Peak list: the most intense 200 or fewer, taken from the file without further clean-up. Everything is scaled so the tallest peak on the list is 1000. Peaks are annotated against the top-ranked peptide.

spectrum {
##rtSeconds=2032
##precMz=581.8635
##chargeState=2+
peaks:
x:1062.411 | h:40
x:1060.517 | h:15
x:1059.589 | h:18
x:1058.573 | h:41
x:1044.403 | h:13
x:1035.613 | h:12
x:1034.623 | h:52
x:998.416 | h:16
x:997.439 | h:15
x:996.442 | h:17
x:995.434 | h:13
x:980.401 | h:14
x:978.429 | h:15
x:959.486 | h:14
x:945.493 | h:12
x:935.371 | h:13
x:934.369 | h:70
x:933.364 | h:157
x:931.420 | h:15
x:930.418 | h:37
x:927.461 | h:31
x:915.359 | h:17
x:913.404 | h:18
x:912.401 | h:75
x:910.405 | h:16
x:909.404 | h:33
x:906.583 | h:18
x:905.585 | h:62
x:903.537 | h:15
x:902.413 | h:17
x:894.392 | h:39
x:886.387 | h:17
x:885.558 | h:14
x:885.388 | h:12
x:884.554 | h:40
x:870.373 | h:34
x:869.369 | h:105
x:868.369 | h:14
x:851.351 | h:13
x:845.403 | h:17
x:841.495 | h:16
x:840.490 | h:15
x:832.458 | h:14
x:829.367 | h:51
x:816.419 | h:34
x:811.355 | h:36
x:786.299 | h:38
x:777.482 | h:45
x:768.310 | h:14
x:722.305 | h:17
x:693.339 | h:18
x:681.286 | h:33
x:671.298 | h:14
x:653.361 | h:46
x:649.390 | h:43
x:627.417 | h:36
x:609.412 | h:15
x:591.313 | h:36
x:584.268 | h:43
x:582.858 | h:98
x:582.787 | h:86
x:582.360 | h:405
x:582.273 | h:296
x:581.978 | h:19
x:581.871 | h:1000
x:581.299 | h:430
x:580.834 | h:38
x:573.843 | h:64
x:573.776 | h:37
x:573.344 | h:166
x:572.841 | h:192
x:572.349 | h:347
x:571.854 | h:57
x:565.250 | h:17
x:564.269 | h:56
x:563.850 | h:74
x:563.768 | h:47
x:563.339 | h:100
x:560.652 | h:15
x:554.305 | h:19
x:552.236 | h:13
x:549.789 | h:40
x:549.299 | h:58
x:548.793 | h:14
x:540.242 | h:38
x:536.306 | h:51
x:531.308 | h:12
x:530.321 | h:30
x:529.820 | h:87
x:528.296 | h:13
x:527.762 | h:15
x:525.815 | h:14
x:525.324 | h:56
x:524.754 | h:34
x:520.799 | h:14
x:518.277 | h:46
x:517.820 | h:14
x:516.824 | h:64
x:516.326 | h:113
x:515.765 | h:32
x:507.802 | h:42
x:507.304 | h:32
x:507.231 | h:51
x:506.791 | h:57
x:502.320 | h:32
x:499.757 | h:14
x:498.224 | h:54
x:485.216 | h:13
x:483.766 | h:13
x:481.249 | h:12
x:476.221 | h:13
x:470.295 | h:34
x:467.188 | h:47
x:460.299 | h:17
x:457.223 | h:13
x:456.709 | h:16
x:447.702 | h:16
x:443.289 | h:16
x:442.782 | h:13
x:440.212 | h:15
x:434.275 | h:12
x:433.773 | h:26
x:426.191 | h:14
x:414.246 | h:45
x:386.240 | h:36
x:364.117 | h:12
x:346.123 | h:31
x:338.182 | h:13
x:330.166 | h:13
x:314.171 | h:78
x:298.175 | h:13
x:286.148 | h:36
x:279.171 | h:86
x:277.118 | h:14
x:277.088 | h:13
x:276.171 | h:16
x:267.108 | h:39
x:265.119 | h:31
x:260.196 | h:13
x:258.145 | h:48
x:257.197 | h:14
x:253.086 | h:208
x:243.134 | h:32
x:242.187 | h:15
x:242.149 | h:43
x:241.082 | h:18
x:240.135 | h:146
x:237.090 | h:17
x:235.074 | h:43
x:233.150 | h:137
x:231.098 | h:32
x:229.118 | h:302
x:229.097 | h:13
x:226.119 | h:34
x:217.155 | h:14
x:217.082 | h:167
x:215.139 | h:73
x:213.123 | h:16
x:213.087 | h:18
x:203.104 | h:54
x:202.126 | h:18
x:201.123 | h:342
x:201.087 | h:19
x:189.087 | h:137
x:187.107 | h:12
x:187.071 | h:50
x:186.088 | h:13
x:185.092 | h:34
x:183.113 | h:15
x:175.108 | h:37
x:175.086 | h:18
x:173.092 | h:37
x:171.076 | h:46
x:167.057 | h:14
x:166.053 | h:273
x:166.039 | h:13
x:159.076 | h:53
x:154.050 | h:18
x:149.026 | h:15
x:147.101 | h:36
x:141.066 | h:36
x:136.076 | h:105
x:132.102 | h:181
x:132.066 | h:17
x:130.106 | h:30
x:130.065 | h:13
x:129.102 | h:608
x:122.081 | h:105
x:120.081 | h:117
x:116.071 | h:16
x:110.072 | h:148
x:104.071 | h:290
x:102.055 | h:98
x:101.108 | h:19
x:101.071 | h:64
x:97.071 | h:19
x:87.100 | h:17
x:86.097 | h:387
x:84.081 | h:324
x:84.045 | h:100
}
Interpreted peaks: y1 +L = 132.102; y2 +F = 279.171; y4 +KE = 536.306; y5 +I = 649.390; y6 +K = 777.482; y7 +K = 905.585; y8 +E = 1034.623; y8^2 = 517.820; b2 +KE = 258.145; b3 +K = 386.240; b5 +KI = 627.417; b7 +KE = 884.554; b7^2 = 442.782; b2-18 = 240.135; b5-18 = 609.412; b7-18^2 = 433.773; b8-18^2 = 507.304; b8-17^2 = 507.802; a1 = 101.108; immonium E-18 = 84.045; immonium K-17 = 84.081; immonium L/I = 86.097; immonium E = 102.055; immonium F = 120.081; immonium L/I iso1 = 87.100; b7-18^2 iso1 = 434.275; b7 iso1 = 885.558; y7 iso1 = 906.583
ID: KEKKIKEFL (prob. 99%)
Cleavages seen: 7 of 8; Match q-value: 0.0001; Source protein: Cholesterol transporter ABCA5 (ABCA5, Q8WWZ7); Observed mass: 1161.712 Da; Order not shown by the fragments: K6-E7

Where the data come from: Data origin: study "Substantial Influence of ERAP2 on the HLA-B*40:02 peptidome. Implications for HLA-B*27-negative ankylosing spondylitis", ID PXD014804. Taxonomy: Homo sapiens. Sample conditions: strain: HMy2.C1R transfected with HLA-B*40:02; material: B lymphoblastoid cells; extract: HLA class I-bound peptides (W6/32 immunoaffinity, acid elution). Protease digestion: not performed. Instrument: Q Exactive (fragmentation by HCD).